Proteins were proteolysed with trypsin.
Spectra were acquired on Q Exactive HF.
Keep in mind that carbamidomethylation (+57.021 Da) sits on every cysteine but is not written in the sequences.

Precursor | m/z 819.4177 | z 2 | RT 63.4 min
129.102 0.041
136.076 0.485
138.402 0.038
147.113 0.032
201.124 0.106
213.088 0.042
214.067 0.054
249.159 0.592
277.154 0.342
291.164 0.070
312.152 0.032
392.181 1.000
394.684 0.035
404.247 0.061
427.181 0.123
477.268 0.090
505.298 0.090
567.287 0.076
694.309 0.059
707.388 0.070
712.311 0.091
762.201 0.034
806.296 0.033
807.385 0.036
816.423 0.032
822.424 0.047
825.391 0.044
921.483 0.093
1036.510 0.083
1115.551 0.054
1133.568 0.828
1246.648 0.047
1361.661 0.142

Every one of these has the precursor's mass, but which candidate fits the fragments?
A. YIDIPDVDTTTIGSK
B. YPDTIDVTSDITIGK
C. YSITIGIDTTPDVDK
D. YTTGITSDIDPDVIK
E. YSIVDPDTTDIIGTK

YIDIPDVDTTTIGSK, option A. The counts of b and y ions that match are 15 for A, 1 for B, 1 for C, 1 for D and 1 for E.

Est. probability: 99%
What each peak is:
mz,ion
147.113,y1
291.164,y3
404.247,y4
505.298,y5
707.388,y7
822.424,y8
921.483,y9
1036.510,y10
1133.568,y11
567.287,y11^2+
1246.648,y12
1361.661,y13
277.154,b2
392.181,b3
816.423,b7
129.102,y1-H2O
1115.551,y11-H2O
249.159,a2
213.088,internal PD
427.181,internal PDVD
136.076,imm(Y)